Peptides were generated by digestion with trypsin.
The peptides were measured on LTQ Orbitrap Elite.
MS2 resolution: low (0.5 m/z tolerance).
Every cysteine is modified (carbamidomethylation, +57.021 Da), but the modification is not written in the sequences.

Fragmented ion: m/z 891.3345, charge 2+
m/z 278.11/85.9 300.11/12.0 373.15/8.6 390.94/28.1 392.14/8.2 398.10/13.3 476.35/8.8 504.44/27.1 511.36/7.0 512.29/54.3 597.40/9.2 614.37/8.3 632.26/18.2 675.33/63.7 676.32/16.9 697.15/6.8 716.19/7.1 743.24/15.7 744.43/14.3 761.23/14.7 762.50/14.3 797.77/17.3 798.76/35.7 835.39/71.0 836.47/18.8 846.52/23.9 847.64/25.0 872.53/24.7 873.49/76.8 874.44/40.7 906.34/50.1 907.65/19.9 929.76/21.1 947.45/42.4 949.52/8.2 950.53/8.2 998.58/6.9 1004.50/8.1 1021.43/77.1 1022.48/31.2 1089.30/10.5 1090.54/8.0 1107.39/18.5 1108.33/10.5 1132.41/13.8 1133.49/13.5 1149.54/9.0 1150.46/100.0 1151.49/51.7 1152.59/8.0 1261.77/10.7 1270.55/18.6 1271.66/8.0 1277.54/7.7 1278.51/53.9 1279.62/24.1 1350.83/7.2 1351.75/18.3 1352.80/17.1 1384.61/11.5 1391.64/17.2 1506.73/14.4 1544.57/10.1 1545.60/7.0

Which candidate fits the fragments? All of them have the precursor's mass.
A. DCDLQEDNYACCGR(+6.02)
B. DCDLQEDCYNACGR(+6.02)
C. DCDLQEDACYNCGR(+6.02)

Best fit: C
b and y ions matched: 14 for A, 14 for B and 20 for C.

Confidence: 99%
Peak assignments:
398.10,y_3
512.29,y_4
675.33,y_5
835.39,y_6
906.34,y_7
1021.43,y_8
511.36,y_8^2
1150.46,y_9
1278.51,y_10
1391.64,y_11
1506.73,y_12
632.26,b_5
761.23,b_6
947.45,b_8
1107.39,b_9
1270.55,b_10
1384.61,b_11
1544.57,b_12
1132.41,y_9-H2O
373.15,b_3-H2O
614.37,b_5-H2O
743.24,b_6-H2O
1089.30,b_9-H2O
676.32,y_5+i
836.47,y_6+i
1022.48,y_8+i
1108.33,b_9+i
1151.49,y_9+i
1271.66,b_10+i
1279.62,y_10+i
1545.60,b_12+i